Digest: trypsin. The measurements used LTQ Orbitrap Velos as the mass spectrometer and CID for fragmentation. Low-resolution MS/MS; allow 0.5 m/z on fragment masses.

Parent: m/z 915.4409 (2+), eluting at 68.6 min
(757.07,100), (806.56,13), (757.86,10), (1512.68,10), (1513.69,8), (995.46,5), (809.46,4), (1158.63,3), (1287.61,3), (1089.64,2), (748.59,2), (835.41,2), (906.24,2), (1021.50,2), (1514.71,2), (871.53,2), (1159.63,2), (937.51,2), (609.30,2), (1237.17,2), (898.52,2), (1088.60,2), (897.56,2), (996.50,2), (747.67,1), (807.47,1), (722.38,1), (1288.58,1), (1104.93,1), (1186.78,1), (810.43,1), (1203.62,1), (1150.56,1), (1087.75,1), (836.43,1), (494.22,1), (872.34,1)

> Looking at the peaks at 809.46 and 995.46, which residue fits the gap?
The gap comes to 186.00. The residue that fits is tryptophan (W), residue mass 186.08.

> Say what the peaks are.
609.30 -> y5, 722.38 -> y6, 809.46 -> y7, 995.46 -> y8, 1158.63 -> y9, 1287.61 -> y10, 1512.68 -> y12, 757.07 -> y12(2+), 806.56 -> y13(2+), 835.41 -> b7, 1021.50 -> b8, 1203.62 -> b10-18, 810.43 -> y7 M+1, 836.43 -> b7 M+1, 996.50 -> y8 M+1, 1159.63 -> y9 M+1, 1288.58 -> y10 M+1, 1513.69 -> y12 M+1

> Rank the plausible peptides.
AFVPQEYWSIDAEFK [99%]

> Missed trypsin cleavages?
There are none.

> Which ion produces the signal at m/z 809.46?
Peak m/z 809.46 -> y7: the last 7 residues (SIDAEFK), charge 1+.